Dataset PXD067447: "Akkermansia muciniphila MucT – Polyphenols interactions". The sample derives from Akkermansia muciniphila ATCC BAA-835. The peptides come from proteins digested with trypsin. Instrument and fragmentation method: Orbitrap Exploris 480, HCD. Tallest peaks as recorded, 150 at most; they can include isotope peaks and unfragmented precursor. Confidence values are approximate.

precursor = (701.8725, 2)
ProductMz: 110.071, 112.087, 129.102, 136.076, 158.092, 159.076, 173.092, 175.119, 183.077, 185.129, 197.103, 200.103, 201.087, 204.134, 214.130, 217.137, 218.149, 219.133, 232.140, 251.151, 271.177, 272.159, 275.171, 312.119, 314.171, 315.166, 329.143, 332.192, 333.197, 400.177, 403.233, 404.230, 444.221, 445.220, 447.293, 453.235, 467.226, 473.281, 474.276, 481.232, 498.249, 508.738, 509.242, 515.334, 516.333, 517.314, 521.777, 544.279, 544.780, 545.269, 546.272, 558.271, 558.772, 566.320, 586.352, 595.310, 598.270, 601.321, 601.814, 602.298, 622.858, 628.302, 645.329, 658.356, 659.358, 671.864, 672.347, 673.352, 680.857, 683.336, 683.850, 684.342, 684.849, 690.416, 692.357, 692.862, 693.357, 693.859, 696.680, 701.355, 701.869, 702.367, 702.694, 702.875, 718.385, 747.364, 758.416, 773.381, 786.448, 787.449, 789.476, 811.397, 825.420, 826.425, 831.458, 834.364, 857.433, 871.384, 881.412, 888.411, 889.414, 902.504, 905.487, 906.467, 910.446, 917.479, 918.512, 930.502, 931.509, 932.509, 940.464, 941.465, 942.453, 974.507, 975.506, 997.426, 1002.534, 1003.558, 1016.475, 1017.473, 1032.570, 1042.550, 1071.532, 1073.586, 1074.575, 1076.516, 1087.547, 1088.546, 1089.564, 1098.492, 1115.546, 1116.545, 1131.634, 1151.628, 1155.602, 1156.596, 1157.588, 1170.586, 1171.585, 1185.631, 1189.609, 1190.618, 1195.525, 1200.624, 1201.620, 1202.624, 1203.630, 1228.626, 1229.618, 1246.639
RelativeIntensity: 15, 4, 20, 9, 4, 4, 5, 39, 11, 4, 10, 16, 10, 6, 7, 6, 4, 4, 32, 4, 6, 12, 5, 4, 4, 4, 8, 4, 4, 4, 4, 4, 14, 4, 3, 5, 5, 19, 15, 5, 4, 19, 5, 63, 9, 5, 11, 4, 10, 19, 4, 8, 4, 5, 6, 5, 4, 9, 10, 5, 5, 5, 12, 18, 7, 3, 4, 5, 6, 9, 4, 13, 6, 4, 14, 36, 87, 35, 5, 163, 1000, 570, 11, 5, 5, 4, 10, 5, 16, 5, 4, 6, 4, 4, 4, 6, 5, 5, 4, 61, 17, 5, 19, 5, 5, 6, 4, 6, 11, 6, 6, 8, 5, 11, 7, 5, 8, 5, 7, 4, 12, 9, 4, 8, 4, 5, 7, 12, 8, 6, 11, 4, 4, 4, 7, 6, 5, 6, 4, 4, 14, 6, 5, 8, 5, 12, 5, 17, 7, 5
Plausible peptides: {"GRFHFQDGAVLR": 0.99}
Mods: none
Chemical formula: C63H95N21O16
Calculated mass: 1401.7266 Da
Intensity explained: 71%
Bond coverage: 10 of 11
Neutral mass: 1401.730 Da
Order taken from the database: G8-A9
Labelled peaks: imm H (110.071), imm R-NH3 (112.087), y1-NH3 (158.092), y1 (175.119), b2-NH3 (197.103), b2 (214.130), y2-NH3 (271.177), a3 (333.197), b4-NH3 (481.232), b4 (498.249), b9(2+) (508.738), b9(2+) 13C (509.242), y5 (515.334), y5 13C (516.333), y9(2+) (521.777), b10(2+) (558.271), b10(2+) 13C (558.772), y10(2+) (595.310), b5-NH3 (628.302), b5 (645.329), y11(2+) (673.352), parent-H2O(2+) (692.862), parent-NH3(2+) (693.357), parent-NH3(2+) 13C (693.859), parent(2+) (701.869), parent(2+) 13C (702.367), parent(2+) 13C2 (702.875), y7 (758.416), b6 (773.381), b7-NH3 (871.384), b7 (888.411), b7 13C (889.414), y8 (905.487), b9 (1016.475), b9 13C (1017.473), y9 (1042.550), a10 (1087.547), b10-NH3 (1098.492), b10 (1115.546), b10 13C (1116.545), y10 (1189.609), y10 13C (1190.618), a11 (1200.624), a11 13C (1201.620), b11 (1228.626)
Probable second peptide in the scan: GIHQPDVYPTYSEQDAER, charge 3, m/z 702.32; its peaks: y7 (834.364), b8 (910.446), y8 (997.426), y10 (1195.525)